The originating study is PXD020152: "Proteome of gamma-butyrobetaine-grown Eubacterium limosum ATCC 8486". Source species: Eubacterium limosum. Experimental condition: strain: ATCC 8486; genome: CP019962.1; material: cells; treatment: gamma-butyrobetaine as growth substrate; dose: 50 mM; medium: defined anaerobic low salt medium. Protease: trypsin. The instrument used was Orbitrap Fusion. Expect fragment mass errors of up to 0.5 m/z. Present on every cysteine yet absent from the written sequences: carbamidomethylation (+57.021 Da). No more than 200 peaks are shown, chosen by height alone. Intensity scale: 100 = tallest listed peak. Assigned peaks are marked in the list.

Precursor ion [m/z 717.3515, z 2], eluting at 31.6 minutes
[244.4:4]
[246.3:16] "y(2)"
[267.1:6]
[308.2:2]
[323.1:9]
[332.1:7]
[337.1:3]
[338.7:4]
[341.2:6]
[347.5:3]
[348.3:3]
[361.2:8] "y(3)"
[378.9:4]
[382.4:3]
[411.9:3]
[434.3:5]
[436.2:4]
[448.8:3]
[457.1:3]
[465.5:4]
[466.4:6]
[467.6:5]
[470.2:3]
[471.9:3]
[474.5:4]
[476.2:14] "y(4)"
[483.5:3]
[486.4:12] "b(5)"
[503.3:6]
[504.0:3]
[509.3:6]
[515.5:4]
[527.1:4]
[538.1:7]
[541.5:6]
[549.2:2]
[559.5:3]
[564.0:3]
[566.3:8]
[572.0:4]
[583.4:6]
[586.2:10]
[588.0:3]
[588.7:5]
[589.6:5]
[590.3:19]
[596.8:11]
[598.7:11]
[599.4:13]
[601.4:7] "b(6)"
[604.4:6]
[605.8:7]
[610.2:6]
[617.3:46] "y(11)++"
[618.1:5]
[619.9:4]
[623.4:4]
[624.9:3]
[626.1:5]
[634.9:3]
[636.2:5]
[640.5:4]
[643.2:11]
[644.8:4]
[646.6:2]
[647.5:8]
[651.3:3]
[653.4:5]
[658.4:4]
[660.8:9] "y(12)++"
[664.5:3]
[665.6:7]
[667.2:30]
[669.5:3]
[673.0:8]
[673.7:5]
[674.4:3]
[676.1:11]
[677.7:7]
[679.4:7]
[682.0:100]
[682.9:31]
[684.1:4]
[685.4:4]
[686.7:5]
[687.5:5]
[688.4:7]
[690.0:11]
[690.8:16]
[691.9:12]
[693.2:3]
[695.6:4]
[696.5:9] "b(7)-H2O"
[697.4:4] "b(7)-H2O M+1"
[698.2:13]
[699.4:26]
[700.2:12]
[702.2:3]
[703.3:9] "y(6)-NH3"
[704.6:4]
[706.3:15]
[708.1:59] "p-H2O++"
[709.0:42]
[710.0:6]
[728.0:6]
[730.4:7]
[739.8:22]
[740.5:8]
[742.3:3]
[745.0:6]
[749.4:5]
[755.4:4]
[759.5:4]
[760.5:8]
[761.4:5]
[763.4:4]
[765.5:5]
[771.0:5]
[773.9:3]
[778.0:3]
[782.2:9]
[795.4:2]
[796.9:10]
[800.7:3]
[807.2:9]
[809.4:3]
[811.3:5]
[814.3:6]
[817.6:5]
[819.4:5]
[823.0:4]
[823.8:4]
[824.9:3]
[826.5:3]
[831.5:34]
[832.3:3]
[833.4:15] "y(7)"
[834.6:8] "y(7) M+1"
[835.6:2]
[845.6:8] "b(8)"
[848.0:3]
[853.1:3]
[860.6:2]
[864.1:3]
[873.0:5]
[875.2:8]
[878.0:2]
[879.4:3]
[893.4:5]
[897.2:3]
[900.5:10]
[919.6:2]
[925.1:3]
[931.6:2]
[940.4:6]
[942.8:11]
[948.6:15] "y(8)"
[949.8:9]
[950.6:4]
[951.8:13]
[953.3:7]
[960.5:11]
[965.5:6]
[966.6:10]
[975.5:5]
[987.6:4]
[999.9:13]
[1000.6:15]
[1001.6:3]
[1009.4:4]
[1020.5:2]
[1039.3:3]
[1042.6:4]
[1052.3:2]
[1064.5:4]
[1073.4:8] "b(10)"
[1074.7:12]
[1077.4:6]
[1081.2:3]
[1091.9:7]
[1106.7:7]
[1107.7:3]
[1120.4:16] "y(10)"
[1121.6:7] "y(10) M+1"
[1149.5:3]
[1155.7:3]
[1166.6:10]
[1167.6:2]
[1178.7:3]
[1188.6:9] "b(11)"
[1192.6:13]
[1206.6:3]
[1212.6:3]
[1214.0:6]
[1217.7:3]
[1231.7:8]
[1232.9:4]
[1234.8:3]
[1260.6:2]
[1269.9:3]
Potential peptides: {"ISLGDDLMIDN(+0.98)AR": "99%"}
PTMs: deamidation on N11
Formula: C59H100N16O23S
Calculated monoisotopic mass: 1432.6868 Da
Mass error: +1.2 ppm
Matched intensity: 18%
Bond coverage: 9 of 12
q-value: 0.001
Observed mass: 1432.688 Da
Order not shown by the fragments: G4-D5, L7-M8, A12-R13